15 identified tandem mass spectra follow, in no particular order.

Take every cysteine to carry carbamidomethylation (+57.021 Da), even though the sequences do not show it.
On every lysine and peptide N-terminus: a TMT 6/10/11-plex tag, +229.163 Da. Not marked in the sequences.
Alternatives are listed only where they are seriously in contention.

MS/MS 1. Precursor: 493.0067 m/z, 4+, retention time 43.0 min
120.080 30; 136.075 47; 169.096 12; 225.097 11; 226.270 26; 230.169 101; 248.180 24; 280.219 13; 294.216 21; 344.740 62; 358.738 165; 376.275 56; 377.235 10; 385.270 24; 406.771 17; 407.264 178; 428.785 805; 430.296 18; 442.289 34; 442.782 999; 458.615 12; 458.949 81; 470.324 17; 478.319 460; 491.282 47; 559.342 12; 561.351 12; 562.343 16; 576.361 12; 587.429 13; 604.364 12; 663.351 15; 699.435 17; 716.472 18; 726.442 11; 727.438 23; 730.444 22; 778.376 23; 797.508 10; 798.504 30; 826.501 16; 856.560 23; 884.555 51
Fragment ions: {"376.28": "y1 +K", "663.35": "y4 +GDD", "778.38": "y5 +D", "377.24": "b1 +F", "491.28": "b2 +N", "604.36": "b3 +L", "120.08": "Imm-F", "136.08": "Imm-Y", "230.17": "tag ion"}
Matches:
1) FNLTYVSHDGDDK (prob. 0.90)
Mods: only the fixed ones
Chemical formula: C82[13C]8H135N19[15N]2O28
Theoretical neutral mass: 1967.9995 Da
Precursor error: -0.9 ppm
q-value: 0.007
From protein: Threonine--tRNA ligase 1, cytoplasmic (TARS1, P26639)
Stretches of unproven order: T4-H8, G10-D12

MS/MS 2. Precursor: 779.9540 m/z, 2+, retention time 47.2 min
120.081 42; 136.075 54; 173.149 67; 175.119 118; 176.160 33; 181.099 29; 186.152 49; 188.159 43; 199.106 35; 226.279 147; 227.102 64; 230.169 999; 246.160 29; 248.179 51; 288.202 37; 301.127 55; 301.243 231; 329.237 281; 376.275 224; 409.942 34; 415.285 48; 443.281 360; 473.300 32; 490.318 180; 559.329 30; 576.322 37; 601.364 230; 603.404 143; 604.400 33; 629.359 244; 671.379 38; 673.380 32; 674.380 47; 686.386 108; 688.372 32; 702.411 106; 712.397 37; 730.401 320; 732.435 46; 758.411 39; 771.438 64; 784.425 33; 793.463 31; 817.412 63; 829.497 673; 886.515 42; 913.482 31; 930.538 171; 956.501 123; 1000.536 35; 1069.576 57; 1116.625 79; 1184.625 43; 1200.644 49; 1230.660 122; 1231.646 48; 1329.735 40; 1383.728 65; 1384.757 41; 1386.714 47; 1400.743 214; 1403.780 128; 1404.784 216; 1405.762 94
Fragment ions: {"376.28": "y1 +K", "490.32": "y2 +N", "603.40": "y3 +I", "732.44": "y4 +E", "829.50": "y5 +P", "930.54": "y6 +T", "1116.63": "y7 +W", "1230.66": "y8 +N", "329.24": "b1 +V", "443.28": "b2 +N", "629.36": "b3 +W", "730.40": "b4 +T", "956.50": "b6 +PE", "1069.58": "b7 +I", "712.40": "b4-H2O", "301.24": "a1", "415.29": "a2", "601.36": "a3", "702.41": "a4", "771.44": "parent-NH3²⁺", "199.11": "internal TP", "227.10": "internal PE", "301.13": "internal NW", "230.17": "tag ion"}
Matches:
1) VNWTPEINK (prob. 0.99)
Mods: only the fixed ones
Chemical formula: C66[13C]8H117N15[15N]2O19
Theoretical neutral mass: 1557.8921 Da
Precursor error: +0.9 ppm
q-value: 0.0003
From protein: Structural maintenance of chromosomes flexible hinge domain-containing protein 1 (SMCHD1, A6NHR9)
Stretches of unproven order: none

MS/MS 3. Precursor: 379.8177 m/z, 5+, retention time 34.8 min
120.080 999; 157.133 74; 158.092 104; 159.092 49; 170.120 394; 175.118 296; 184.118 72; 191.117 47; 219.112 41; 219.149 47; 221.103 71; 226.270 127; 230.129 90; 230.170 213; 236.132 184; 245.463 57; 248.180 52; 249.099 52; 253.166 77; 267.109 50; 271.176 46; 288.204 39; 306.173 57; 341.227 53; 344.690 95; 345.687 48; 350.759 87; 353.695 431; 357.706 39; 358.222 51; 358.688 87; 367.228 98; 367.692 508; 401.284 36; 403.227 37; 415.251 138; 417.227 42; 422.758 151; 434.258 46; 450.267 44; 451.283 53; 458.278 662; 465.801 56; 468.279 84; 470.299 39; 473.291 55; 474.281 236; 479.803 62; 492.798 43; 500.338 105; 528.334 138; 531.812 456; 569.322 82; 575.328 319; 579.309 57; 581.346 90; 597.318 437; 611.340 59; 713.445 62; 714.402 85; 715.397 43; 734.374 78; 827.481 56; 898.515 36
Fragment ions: {"175.12": "y1 +R", "575.33": "y5", "422.76": "y7²⁺ +LR", "458.28": "y8²⁺ +A", "531.81": "y9²⁺ +F", "581.35": "y10²⁺ +V", "714.40": "y12²⁺ +EH", "367.23": "b1 +H", "184.12": "b1²⁺", "468.28": "b2 +T", "597.32": "b3 +E", "734.37": "b4 +H", "367.69": "b4²⁺", "245.46": "b4³⁺", "417.23": "b5²⁺ +V", "158.09": "y1-NH3", "357.71": "y6-NH3²⁺", "827.48": "y7-NH3", "898.52": "y8-NH3", "450.27": "b2-H2O", "579.31": "b3-H2O", "358.69": "b4-H2O²⁺", "569.32": "a3", "191.12": "internal FA-CO", "219.11": "internal FA", "249.10": "internal EH-H2O", "267.11": "internal EH", "341.23": "internal ALR", "120.08": "Imm-F", "230.17": "tag ion"}
Matches:
1) HTEHVFALRPVGFR (prob. 0.99)
Mods: only the fixed ones
Chemical formula: C85[13C]4H136N25[15N]O20
Theoretical neutral mass: 1894.0529 Da
Precursor error: -0.4 ppm
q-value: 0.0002
From protein: Integrin beta-5 (ITGB5, P18084)
Stretches of unproven order: L8-R9, P10-F13

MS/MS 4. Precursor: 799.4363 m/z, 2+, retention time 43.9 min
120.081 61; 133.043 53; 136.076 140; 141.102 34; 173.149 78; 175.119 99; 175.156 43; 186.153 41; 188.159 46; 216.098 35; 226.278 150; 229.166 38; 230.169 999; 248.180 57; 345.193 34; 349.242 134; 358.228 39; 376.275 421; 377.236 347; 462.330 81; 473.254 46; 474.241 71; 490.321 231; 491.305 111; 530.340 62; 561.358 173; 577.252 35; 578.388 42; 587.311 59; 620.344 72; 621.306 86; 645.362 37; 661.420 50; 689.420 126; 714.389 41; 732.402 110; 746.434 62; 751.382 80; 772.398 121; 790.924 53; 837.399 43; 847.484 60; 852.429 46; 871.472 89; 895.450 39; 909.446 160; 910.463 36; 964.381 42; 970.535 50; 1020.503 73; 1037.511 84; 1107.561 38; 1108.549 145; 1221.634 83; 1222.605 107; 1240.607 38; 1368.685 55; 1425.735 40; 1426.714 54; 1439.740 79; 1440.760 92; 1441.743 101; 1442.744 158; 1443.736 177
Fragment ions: {"376.28": "y1 +K", "491.31": "y2 +D", "620.34": "y3 +E", "751.38": "y4 +M", "852.43": "y5 +T", "909.45": "y6 +G", "1037.51": "y7 +Q", "1108.55": "y8 +A", "1221.63": "y9 +L", "377.24": "b1 +F", "490.32": "b2 +L", "561.36": "b3 +A", "689.42": "b4 +Q", "746.43": "b5 +G", "847.48": "b6 +T", "1107.56": "b8 +ME", "1222.61": "b9 +D", "349.24": "a1", "462.33": "a2", "661.42": "a4", "790.92": "parent-NH3²⁺", "120.08": "Imm-F", "230.17": "tag ion"}
Matches:
1) FLAQGTMEDK (prob. 0.99)
Mods: only the fixed ones
Chemical formula: C65[13C]8H118N14[15N]2O21S
Theoretical neutral mass: 1596.8587 Da
Precursor error: -0.4 ppm
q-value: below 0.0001
From protein: Transcriptional regulator ATRX (ATRX, P46100)
Stretches of unproven order: none

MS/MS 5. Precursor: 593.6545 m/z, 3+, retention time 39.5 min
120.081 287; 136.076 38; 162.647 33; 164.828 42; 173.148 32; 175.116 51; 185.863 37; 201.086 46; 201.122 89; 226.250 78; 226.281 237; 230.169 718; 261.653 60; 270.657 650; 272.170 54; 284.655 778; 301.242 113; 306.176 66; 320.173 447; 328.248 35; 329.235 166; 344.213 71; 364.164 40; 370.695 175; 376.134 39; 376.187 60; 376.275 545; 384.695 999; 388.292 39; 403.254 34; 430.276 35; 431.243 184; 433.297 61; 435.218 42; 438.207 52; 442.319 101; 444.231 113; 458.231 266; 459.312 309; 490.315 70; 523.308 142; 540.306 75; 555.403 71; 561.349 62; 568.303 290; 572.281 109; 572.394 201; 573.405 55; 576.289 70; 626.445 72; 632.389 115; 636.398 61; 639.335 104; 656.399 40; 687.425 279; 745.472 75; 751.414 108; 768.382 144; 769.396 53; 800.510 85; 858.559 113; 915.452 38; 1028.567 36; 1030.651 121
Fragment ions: {"376.28": "y1 +K", "523.31": "y2 +M[Oxidation]", "636.40": "y3 +I", "751.41": "y4 +D", "344.21": "b1 +N", "431.24": "b2 +S", "568.30": "b3 +H", "284.66": "b3²⁺", "639.34": "b4 +A", "320.17": "b4²⁺", "768.38": "b5 +E", "384.70": "b5²⁺", "915.45": "b6 +F", "458.23": "b6²⁺", "572.28": "b8²⁺ +LD", "459.31": "y2-CH4SO", "572.39": "y3-CH4SO", "687.43": "y4-CH4SO", "800.51": "y5-CH4SO", "376.19": "b5-NH3²⁺", "403.25": "a2", "540.31": "a3", "201.09": "internal AE", "120.08": "Imm-F", "230.17": "tag ion"}
Matches:
1) NSHAEFLDIM[Oxidation]K (prob. 0.99)
Mods: oxidation on M10
Chemical formula: C73[13C]8H129N17[15N]2O23S
Theoretical neutral mass: 1777.9439 Da
Precursor error: -1.2 ppm
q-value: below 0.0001
From protein: Deoxyribonuclease TATDN1 (TATDN1, Q6P1N9)
Stretches of unproven order: none

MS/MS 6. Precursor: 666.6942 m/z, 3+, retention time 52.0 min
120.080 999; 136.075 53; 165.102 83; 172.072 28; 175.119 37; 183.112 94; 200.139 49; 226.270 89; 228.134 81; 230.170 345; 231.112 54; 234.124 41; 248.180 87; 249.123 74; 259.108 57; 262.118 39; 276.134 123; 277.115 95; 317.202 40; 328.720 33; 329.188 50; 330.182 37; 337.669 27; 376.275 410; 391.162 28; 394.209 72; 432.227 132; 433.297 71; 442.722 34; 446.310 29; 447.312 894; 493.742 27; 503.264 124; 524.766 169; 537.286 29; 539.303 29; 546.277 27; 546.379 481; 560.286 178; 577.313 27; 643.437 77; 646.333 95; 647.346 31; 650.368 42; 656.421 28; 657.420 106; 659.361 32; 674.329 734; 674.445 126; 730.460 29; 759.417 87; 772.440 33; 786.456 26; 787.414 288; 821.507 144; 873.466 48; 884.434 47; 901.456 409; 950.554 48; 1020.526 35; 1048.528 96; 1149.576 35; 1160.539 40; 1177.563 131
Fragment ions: {"376.28": "y1 +K", "447.31": "y2 +A", "546.38": "y3 +V", "674.45": "y4 +Q", "821.51": "y5 +F", "950.55": "y6 +E", "317.20": "b1 +S", "432.23": "b2 +D", "503.26": "b3 +A", "560.29": "b4 +G", "674.33": "b5 +N", "787.41": "b6 +L", "901.46": "b7 +N", "1048.53": "b8 +F", "1177.56": "b9 +E", "884.43": "b7-NH3", "1160.54": "b9-NH3", "646.33": "a5", "759.42": "a6", "873.47": "a7", "1020.53": "a8", "1149.58": "a9", "172.07": "internal GN", "200.14": "internal NL-CO", "228.13": "internal NL", "234.12": "internal NF-CO", "249.12": "internal FE-CO", "259.11": "internal FE-H2O", "262.12": "internal NF", "276.13": "internal FQ", "277.12": "internal FE", "391.16": "internal NFE", "120.08": "Imm-F", "230.17": "tag ion"}
Matches:
1) SDAGNLNFEFQVAK (prob. 0.99)
Mods: only the fixed ones
Chemical formula: C84[13C]8H142N20[15N]2O27
Theoretical neutral mass: 1997.0624 Da
Precursor error: -0.8 ppm
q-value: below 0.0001
From protein: E3 SUMO-protein ligase RanBP2 (RANBP2, P49792)
Stretches of unproven order: none

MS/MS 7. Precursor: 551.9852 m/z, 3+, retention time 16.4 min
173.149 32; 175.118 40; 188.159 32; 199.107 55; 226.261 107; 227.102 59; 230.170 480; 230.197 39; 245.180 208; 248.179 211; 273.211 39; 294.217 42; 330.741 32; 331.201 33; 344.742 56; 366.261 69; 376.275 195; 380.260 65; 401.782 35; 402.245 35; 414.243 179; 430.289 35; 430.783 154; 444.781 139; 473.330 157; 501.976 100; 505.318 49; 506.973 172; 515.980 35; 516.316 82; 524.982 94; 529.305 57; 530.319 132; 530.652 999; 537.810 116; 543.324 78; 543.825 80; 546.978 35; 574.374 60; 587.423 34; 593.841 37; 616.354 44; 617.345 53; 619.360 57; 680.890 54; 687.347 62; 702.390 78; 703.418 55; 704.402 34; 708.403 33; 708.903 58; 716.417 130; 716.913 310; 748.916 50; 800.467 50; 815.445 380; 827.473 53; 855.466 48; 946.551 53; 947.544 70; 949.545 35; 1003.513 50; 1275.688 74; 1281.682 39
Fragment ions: {"376.28": "y1 +K", "505.32": "y2 +E", "619.36": "y3 +N", "587.42": "b1 +K", "294.22": "b1²⁺", "344.74": "b2²⁺ +T", "380.26": "b3²⁺ +A", "444.78": "b4²⁺ +E", "530.65": "parent-CH4SO³⁺", "827.47": "parent²⁺", "230.17": "tag ion"}
Matches:
1) KTAEM[Oxidation]NEK (prob. 0.90)
Mods: oxidation on M5
Chemical formula: C62[13C]12H127N14[15N]3O22S
Theoretical neutral mass: 1652.9376 Da
Precursor error: -2.3 ppm
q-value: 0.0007
From protein: SWI/SNF-related matrix-associated actin-dependent regulator of chromatin subfamily A member 5 (SMARCA5, O60264)
Stretches of unproven order: none

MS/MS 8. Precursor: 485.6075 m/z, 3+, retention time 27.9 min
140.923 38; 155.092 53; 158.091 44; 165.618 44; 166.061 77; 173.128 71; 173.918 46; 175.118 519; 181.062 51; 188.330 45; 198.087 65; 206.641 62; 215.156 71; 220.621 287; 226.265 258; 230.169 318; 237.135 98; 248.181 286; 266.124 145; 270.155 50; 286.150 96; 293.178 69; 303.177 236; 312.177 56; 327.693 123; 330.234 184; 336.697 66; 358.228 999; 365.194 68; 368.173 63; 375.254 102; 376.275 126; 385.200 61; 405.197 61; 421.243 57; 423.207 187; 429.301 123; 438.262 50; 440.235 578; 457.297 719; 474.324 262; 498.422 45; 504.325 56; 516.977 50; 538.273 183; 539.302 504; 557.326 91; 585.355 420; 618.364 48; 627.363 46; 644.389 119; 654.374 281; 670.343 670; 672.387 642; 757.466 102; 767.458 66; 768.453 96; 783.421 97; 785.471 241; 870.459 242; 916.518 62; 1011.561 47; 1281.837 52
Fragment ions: {"175.12": "y1 +R", "303.18": "y2 +Q", "440.24": "y3 +H", "220.62": "y3²⁺", "539.30": "y4 +V", "270.16": "y4²⁺", "670.34": "y5 +M", "783.42": "y6 +L", "870.46": "y7 +S", "358.23": "b1 +Q", "457.30": "b2 +V", "585.36": "b3 +Q", "672.39": "b4 +S", "785.47": "b5 +L", "916.52": "b6 +M", "158.09": "y1-NH3", "286.15": "y2-NH3", "423.21": "y3-NH3", "654.37": "b4-H2O", "767.46": "b5-H2O", "330.23": "a1", "429.30": "a2", "644.39": "a4", "237.14": "internal VH", "266.12": "internal HQ", "365.19": "internal VHQ", "368.17": "internal MVH", "230.17": "tag ion"}
Matches:
1) QVQSLMVHQR (prob. 0.99)
Mods: only the fixed ones
Chemical formula: C59[13C]4H108N19[15N]O17S
Theoretical neutral mass: 1453.8027 Da
Precursor error: -1.4 ppm
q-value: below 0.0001
From protein: SWI/SNF-related matrix-associated actin-dependent regulator of chromatin subfamily E member 1 (SMARCE1, Q969G3)
Stretches of unproven order: none

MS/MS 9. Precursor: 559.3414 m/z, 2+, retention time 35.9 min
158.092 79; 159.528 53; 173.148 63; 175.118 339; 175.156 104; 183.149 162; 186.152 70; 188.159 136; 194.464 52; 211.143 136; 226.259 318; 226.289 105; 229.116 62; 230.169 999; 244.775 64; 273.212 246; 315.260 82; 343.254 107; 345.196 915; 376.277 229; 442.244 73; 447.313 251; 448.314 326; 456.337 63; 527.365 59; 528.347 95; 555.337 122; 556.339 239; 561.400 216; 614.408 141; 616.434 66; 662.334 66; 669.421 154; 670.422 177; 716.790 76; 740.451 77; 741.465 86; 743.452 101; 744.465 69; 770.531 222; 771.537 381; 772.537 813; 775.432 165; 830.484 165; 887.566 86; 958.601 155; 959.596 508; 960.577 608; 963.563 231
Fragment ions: {"175.12": "y1 +R", "662.33": "y6", "775.43": "y7 +L", "343.25": "b1 +I", "456.34": "b2 +L", "527.37": "b3 +A", "614.41": "b4 +S", "743.45": "b5 +E", "830.48": "b6 +S", "158.09": "y1-NH3", "315.26": "a1", "230.17": "tag ion"}
Matches:
1) ILASESIR (prob. 0.90)
Mods: only the fixed ones
Chemical formula: C46[13C]4H89N12[15N]O15
Theoretical neutral mass: 1116.6706 Da
Precursor error: -2.1 ppm
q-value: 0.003
From protein: Protein ecdysoneless homolog (ECD, O95905)
Stretches of unproven order: none

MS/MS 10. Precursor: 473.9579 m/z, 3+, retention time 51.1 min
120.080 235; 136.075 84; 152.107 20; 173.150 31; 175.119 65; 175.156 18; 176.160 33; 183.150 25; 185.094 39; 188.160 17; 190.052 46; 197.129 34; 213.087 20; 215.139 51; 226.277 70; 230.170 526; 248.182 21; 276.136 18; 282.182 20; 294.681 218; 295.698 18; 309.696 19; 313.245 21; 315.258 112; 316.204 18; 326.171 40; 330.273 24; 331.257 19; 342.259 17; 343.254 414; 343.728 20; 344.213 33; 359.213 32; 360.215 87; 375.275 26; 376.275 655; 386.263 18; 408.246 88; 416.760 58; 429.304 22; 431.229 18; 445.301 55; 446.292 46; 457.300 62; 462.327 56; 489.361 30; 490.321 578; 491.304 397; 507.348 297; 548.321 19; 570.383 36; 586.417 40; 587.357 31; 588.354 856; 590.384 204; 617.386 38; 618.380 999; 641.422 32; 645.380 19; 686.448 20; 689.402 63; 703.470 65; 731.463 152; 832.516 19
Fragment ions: {"376.28": "y1 +K", "491.30": "y2 +D", "588.35": "y3 +P", "294.68": "y3²⁺", "689.40": "y4 +T", "343.25": "b1 +L", "490.32": "b2 +F", "618.38": "b3 +Q", "731.46": "b4 +I", "832.52": "b5 +T", "315.26": "a1", "462.33": "a2", "590.38": "a3", "703.47": "a4", "185.09": "internal PD-CO", "197.13": "internal IT-H2O", "213.09": "internal PD", "215.14": "internal IT", "276.14": "internal FQ", "120.08": "Imm-F", "230.17": "tag ion"}
Matches:
1) LFQITPDK (prob. 0.99)
Mods: only the fixed ones
Chemical formula: C61[13C]8H112N12[15N]2O17
Theoretical neutral mass: 1418.8539 Da
Precursor error: -1.4 ppm
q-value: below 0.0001
From protein: U3 small nucleolar RNA-associated protein 4 homolog (UTP4, Q969X6)
Stretches of unproven order: none

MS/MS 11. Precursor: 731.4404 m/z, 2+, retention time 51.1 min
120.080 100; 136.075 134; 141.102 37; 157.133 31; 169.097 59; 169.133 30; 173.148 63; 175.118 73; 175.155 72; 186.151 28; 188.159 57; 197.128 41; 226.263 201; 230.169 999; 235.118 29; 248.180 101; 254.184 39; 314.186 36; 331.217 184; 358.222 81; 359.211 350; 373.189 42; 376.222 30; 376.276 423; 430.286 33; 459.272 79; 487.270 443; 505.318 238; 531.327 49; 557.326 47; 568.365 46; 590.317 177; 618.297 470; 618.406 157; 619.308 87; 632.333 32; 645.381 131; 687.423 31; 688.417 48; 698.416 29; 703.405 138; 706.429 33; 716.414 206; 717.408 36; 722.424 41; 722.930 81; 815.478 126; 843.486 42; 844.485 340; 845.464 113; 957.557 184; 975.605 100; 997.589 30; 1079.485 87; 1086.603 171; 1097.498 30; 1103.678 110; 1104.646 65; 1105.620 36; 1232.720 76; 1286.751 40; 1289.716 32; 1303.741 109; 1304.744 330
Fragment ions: {"376.28": "y1 +K", "505.32": "y2 +E", "618.41": "y3 +L", "975.61": "y6 +MLL", "1103.68": "y7 +Q", "359.21": "b1 +E", "487.27": "b2 +Q", "844.49": "b5 +MLL", "957.56": "b6 +L", "1086.60": "b7 +E", "331.22": "a1", "459.27": "a2", "590.32": "a3", "722.42": "parent-H2O²⁺", "722.93": "parent-NH3²⁺", "373.19": "internal QML", "230.17": "tag ion"}
Matches:
1) EQMLLLEK (prob. 0.85)
Mods: only the fixed ones
Chemical formula: C60[13C]8H118N12[15N]2O18S
Theoretical neutral mass: 1460.8678 Da
Precursor error: -1.1 ppm
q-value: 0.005
From protein: HAUS augmin-like complex subunit 4 (HAUS4, Q9H6D7)
Stretches of unproven order: M3-L5

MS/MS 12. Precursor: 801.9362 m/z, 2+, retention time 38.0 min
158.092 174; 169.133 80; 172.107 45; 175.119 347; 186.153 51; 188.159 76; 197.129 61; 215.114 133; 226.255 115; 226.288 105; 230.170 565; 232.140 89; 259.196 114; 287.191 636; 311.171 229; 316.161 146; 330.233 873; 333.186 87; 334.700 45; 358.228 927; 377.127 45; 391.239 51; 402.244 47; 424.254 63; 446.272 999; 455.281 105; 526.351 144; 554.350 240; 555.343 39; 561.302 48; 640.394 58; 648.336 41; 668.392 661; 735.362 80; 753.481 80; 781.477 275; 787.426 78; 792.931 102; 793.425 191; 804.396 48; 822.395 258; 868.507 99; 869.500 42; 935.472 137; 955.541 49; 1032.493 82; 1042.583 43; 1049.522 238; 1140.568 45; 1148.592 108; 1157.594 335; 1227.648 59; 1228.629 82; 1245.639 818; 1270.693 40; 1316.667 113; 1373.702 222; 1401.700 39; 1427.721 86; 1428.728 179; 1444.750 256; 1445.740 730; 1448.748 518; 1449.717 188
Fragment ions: {"175.12": "y1 +R", "232.14": "y2 +G", "333.19": "y3 +T", "446.27": "y4 +L", "561.30": "y5 +D", "648.34": "y6 +S", "735.36": "y7 +S", "822.40": "y8 +S", "935.47": "y9 +I", "1049.52": "y10 +N", "1148.59": "y11 +V", "1245.64": "y12 +P", "1316.67": "y13 +A", "287.19": "b1 +G", "358.23": "b2 +A", "455.28": "b3 +P", "554.35": "b4 +V", "668.39": "b5 +N", "781.48": "b6 +I", "868.51": "b7 +S", "955.54": "b8 +S", "1042.58": "b9 +S", "1157.59": "b10 +D", "1270.69": "b11 +L", "158.09": "y1-NH3", "215.11": "y2-NH3", "316.16": "y3-NH3", "1032.49": "y10-NH3", "1140.57": "b10-NH3", "259.20": "a1", "330.23": "a2", "526.35": "a4", "640.39": "a5", "753.48": "a6", "792.93": "parent-H2O²⁺", "793.43": "parent-NH3²⁺", "169.13": "internal PV-CO", "197.13": "internal PV", "311.17": "internal PVN", "377.13": "internal SSSD", "424.25": "internal PVNI", "230.17": "tag ion"}
Matches:
1) GAPVNISSSDLTGR (prob. 0.99)
Mods: only the fixed ones
Chemical formula: C64[13C]4H116N19[15N]O24
Theoretical neutral mass: 1601.8576 Da
Precursor error: +0.2 ppm
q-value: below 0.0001
From protein: Casein kinase I isoform delta (CSNK1D, P48730)
Stretches of unproven order: none

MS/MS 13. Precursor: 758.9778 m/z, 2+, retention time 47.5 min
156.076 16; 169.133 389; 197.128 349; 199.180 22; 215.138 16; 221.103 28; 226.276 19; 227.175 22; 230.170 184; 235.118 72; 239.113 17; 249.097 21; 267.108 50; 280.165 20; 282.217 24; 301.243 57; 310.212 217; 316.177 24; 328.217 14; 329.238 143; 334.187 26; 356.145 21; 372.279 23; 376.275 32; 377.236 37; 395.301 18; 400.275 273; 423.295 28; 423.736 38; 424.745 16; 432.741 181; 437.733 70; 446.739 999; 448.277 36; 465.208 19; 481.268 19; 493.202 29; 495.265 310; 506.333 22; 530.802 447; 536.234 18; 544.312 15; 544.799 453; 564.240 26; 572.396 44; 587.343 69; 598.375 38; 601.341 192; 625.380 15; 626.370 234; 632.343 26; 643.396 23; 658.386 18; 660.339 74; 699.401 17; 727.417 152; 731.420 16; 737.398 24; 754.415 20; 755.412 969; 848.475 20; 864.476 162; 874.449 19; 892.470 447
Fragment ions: {"376.28": "y1 +K", "572.40": "y3 +PV", "377.24": "b1 +F", "448.28": "b2 +A", "230.17": "tag ion"}
Matches:
1) FAPVVTTPVK (prob. 0.90)
Mods: only the fixed ones
Chemical formula: C67[13C]8H123N13[15N]2O17
Theoretical neutral mass: 1515.9430 Da
Precursor error: -1.3 ppm
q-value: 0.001
From protein: Histone-lysine N-methyltransferase 2B (KMT2B, Q9UMN6)
Stretches of unproven order: P3-T7, P8-V9

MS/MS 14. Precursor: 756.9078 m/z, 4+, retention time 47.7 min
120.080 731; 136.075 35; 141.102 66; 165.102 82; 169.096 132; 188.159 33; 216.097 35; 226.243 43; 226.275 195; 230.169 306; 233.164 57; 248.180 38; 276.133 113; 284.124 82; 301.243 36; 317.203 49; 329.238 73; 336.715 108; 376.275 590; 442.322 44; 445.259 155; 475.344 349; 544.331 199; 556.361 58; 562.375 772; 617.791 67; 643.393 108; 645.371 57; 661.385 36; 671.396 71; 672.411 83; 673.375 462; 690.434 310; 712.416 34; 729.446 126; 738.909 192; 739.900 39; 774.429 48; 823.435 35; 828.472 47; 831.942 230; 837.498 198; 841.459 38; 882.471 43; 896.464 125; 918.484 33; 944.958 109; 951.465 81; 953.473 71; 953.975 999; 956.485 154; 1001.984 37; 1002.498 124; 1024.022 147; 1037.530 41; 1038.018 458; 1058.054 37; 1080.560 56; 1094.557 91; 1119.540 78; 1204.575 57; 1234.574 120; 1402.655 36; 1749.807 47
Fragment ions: {"376.28": "y1 +K", "475.34": "y2 +V", "562.38": "y3 +S", "690.43": "y4 +Q", "837.50": "y5 +F", "317.20": "b1 +S", "445.26": "b2 +Q", "544.33": "b3 +V", "673.38": "b4 +E", "841.46": "b6 +PA", "956.49": "b7 +D", "1119.54": "b8 +Y", "738.91": "b9²⁺ +K", "774.43": "b10²⁺ +A", "831.94": "b11²⁺ +D", "896.46": "b12²⁺ +E", "953.98": "b13²⁺ +D", "1002.50": "b14²⁺ +P", "1038.02": "b15²⁺ +A", "1094.56": "b16²⁺ +L", "336.72": "y4-H2O²⁺", "823.44": "b6-H2O", "944.96": "b13-H2O²⁺", "645.37": "a4", "141.10": "internal PA-CO", "169.10": "internal PA", "216.10": "internal QS", "276.13": "internal FQ", "284.12": "internal PAD", "120.08": "Imm-F", "136.08": "Imm-Y", "230.17": "tag ion"}
Matches:
1) SQVEPADYKADEDPALFQSVK (prob. 0.99)
Mods: only the fixed ones
Chemical formula: C127[13C]12H217N28[15N]3O43
Theoretical neutral mass: 3023.6060 Da
Precursor error: -1.3 ppm
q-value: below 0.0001
From protein: Phosphatidylinositol transfer protein beta isoform (PITPNB, P48739)
Stretches of unproven order: P5-A6

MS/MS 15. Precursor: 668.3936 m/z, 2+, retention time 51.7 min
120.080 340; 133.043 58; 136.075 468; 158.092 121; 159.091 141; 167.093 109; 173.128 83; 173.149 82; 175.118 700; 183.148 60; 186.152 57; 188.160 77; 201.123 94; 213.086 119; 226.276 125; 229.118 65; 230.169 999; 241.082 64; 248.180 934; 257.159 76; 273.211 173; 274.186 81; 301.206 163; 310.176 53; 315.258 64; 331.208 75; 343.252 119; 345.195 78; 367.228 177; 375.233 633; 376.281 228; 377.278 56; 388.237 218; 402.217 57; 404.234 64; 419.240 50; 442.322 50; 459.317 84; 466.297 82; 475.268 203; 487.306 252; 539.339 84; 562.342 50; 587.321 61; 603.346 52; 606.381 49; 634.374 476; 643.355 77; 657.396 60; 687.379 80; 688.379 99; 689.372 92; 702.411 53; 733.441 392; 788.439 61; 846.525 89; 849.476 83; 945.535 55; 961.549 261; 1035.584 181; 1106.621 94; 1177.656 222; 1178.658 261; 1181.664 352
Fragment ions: {"175.12": "y1 +R", "274.19": "y2 +V", "375.23": "y3 +T", "603.35": "y5 +LD", "702.41": "y6 +V", "849.48": "y7 +F", "1035.58": "y9 +SV", "301.21": "b1 +A", "388.24": "b2 +S", "487.31": "b3 +V", "634.37": "b4 +F", "733.44": "b5 +V", "846.53": "b6 +L", "961.55": "b7 +D", "158.09": "y1-NH3", "257.16": "y2-NH3", "273.21": "a1", "606.38": "a4", "173.13": "internal TV-CO", "201.12": "internal TV", "229.12": "internal LD", "120.08": "Imm-F", "230.17": "tag ion"}
Matches:
1) ASVFVLDTVR (prob. 0.99)
Mods: only the fixed ones
Chemical formula: C58[13C]4H103N14[15N]O17
Theoretical neutral mass: 1334.7761 Da
Precursor error: -2.6 ppm
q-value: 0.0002
From protein: DNA polymerase epsilon catalytic subunit A (POLE, Q07864)
Stretches of unproven order: none

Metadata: organism=Homo sapiens. Sample details: strain: SaOS-2; material: osteosarcoma cells; tmt mix: MST4 overexpression and empty vector control, three replicates each. Cleaved with trypsin. Note that the data were acquired on Orbitrap Fusion with HCD fragmentation.